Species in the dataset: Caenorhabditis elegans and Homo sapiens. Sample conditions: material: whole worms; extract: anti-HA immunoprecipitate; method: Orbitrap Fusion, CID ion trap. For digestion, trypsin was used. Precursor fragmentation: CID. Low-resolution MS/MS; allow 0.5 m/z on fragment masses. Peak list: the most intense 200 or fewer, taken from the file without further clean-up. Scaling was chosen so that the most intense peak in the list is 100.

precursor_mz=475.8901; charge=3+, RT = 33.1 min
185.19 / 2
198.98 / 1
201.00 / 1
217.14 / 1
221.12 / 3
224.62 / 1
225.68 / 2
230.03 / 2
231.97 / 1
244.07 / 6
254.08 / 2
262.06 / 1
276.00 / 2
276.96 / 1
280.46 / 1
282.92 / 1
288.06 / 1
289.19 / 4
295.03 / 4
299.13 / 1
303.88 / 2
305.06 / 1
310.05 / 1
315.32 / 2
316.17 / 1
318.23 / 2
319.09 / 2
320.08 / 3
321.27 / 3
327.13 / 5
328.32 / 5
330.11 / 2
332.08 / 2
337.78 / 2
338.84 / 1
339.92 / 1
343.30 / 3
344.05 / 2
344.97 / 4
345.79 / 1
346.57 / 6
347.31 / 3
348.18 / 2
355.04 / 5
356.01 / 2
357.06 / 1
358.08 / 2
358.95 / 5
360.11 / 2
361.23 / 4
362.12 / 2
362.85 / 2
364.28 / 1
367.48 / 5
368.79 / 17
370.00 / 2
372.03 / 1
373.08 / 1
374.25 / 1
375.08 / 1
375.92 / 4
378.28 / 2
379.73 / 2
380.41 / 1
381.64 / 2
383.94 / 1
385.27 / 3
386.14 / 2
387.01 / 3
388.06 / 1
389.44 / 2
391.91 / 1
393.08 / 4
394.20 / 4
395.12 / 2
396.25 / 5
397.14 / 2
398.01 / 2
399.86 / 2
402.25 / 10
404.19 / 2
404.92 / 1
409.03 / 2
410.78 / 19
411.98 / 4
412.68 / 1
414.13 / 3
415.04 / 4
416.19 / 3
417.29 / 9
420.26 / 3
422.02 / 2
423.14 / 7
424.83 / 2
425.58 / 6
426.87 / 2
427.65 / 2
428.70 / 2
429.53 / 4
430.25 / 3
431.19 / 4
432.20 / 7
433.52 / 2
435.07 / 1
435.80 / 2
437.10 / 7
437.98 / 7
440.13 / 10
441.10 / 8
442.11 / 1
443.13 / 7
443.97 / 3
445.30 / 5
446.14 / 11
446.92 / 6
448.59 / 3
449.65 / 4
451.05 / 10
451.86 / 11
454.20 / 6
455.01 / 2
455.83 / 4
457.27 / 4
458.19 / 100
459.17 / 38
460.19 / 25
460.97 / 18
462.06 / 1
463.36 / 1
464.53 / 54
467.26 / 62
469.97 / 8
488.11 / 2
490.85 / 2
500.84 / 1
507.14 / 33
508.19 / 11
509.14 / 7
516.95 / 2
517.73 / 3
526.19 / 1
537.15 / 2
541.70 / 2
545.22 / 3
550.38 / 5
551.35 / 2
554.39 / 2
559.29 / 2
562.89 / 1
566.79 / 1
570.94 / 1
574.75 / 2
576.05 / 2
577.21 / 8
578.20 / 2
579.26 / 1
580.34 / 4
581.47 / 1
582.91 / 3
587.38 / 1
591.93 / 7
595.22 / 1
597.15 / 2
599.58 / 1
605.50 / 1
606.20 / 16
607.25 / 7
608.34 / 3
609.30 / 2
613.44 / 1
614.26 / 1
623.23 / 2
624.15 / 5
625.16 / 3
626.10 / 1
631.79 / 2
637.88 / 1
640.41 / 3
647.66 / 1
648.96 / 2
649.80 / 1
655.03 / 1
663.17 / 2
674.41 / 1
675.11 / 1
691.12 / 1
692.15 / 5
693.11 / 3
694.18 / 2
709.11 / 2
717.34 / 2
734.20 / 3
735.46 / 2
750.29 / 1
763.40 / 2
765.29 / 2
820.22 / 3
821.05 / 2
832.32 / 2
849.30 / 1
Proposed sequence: KM[Oxidation]TVTDQVNC[Methylthio]PK
Match confidence: 0.95
Modifications: oxidation on M2 and methylthio (MMTS) blocking on C10; Formula: C57H100N16O20S3; Mass error: +1.6 ppm; Share of listed intensity explained: 27%; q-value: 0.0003; Source protein: Apolipoprotein D (APOD, P05090); Position in protein: 176-187; Species: Homo sapiens; Measured neutral mass: 1424.648 Da
Labelled peaks:
244.07 y2 +PK
393.08 y3 +C[Methylthio]
507.14 y4 +N
606.20 y5 +V
577.21 b5
410.78 b7++ +DQ
458.19 b4-H2O
451.05 b8-H2O++
459.17 b4-H2O iso1
508.19 y4 iso1
578.20 b5 iso1
607.25 y5 iso1